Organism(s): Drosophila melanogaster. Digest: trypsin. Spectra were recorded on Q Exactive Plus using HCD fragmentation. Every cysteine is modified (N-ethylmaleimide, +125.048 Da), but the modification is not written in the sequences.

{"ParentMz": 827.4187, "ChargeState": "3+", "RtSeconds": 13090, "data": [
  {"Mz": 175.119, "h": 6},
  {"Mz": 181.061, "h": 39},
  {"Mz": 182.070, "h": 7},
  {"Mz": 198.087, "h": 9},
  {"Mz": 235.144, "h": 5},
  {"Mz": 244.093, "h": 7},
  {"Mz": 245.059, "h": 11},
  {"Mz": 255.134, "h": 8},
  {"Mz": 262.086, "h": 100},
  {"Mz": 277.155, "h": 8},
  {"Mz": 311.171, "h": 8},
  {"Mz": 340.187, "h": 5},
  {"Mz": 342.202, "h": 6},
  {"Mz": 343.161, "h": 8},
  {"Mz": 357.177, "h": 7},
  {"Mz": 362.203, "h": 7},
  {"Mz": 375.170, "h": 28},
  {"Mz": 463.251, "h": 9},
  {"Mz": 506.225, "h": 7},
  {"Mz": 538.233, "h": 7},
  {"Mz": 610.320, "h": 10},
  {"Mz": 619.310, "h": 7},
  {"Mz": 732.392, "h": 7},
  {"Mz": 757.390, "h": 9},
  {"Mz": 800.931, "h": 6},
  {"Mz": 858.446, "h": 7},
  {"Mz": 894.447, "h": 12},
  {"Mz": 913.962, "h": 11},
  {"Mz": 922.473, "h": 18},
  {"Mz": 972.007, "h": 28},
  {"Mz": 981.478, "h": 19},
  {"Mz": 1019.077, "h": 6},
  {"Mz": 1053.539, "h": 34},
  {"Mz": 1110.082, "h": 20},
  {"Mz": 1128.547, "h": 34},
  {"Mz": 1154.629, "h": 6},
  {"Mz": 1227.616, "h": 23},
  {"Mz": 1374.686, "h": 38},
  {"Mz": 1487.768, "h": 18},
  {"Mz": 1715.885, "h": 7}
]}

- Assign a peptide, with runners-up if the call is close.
  1) NM[+15.9949]IYVQDLLFVFSHFFTSQK (confidence 0.99)

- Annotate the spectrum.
  362.20 [y3] | 463.25 [y4] | 610.32 [y5] | 757.39 [y6] | 894.45 [y7] | 981.48 [y8] | 1128.55 [y9] | 1227.62 [y10] | 1374.69 [y11] | 1487.77 [y12] | 800.93 [y13++] | 1715.89 [y14] | 858.45 [y14++] | 922.47 [y15++] | 972.01 [y16++] | 1053.54 [y17++] | 1110.08 [y18++] | 262.09 [b2] | 375.17 [b3] | 538.23 [b4] | 913.96 [y15-NH3++] | 198.09 [b2-CH4SO] | 245.06 [b2-NH3] | 311.17 [b3-CH4SO] | 244.09 [int(QD)] | 277.16 [int(IY)] | 342.20 [int(DLL)] | 343.16 [int(VQD)] | 357.18 [int(QDL)] | 506.23 [int(YVQD)]

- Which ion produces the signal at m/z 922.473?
  The ion at m/z 922.473 is y15++, corresponding to the last 15 residues (QDLLFVFSHFFTSQK), charge 2+.

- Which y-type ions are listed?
  y3, y4, y5, y6, y7, y8, y9, y10, y11, y12, y13, y14, y15, y16, y17 and y18.